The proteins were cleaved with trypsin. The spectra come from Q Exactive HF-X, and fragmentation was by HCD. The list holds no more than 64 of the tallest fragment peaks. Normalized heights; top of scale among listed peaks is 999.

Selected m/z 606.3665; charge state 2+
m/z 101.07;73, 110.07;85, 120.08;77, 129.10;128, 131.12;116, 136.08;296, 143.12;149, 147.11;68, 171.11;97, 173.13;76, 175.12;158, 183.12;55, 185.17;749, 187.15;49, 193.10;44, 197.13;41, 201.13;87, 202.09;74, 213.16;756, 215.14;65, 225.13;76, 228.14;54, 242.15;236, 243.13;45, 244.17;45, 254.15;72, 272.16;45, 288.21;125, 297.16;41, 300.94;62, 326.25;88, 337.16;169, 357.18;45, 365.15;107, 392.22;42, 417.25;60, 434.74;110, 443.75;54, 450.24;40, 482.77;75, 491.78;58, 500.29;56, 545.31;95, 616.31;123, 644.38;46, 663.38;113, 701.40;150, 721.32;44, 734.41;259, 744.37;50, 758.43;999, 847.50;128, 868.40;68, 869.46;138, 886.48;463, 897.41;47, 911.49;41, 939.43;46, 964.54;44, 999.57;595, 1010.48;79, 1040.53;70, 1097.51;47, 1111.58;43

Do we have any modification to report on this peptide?
No.

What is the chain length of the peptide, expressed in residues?
The peptide has 11 residues.

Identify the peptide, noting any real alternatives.
IVLQGGVQEIR - very strong, 99%

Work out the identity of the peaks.
758.43 -> y7 | 213.16 -> b2 | 185.17 -> a2 | 999.57 -> y9 | 886.48 -> y8 | 242.15 -> internal LQ | 175.12 -> y1 | 701.40 -> y6 | 869.46 -> y8-NH3 | 288.21 -> y2 | 434.74 -> y8-H2O++ | 545.31 -> y4 | 326.25 -> b3 | 101.07 -> imm. Q | 417.25 -> y3 | 491.78 -> y9-NH3++ | 500.29 -> y9++ | 228.14 -> internal VQ | 443.75 -> y8++ | 644.38 -> y5 | 357.18 -> internal VQE

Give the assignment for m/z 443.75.
m/z: 443.75 | Ion: y8++ | Description: the last 8 residues (QGGVQEIR), charge 2+